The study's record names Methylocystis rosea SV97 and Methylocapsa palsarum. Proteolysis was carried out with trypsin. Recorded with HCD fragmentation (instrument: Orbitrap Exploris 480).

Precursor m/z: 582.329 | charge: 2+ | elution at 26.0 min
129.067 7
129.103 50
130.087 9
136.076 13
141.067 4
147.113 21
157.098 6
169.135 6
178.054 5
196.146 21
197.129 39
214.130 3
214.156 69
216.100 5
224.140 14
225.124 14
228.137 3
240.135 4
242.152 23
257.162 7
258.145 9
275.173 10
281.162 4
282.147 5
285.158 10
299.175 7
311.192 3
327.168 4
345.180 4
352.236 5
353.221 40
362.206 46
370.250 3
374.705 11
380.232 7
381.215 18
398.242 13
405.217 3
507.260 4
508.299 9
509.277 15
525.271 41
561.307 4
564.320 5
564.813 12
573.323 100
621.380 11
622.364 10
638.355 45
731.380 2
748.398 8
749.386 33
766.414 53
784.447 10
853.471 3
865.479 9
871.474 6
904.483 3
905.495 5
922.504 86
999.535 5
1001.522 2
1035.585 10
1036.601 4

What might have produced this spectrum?
QLGVQLYSQK [0.99]

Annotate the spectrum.
147.113,y(1)
275.173,y(2)
362.206,y(3)
525.271,y(4)
638.355,y(5)
766.414,y(6)
865.479,y(7)
922.504,y(8)
1035.585,y(9)
242.152,b(2)
299.175,b(3)
398.242,b(4)
129.103,y(1)-H2O
130.087,y(1)-NH3
257.162,y(2)-H2O
258.145,y(2)-NH3
345.180,y(3)-NH3
507.260,y(4)-H2O
748.398,y(6)-H2O
749.386,y(6)-NH3
374.705,y(6)-H2O++
224.140,b(2)-H2O
225.124,b(2)-NH3
281.162,b(3)-H2O
282.147,b(3)-NH3
380.232,b(4)-H2O
381.215,b(4)-NH3
509.277,b(5)-NH3
621.380,b(6)-H2O
622.364,b(6)-NH3
784.447,b(7)-H2O
871.474,b(8)-H2O
999.535,b(9)-H2O
214.156,a(2)
370.250,a(4)
573.323,precursor-H2O++
157.098,int. GV
216.100,int. SQ
228.137,int. VQ
285.158,int. GVQ
405.217,int. QLY
136.076,Imm-Y

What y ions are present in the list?
y1, y2, y3, y4, y5, y6, y7, y8 and y9.

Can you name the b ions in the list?
b2, b3 and b4.

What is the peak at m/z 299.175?
Peak m/z 299.175 -> b(3): the first 3 residues (QLG), charge 1+.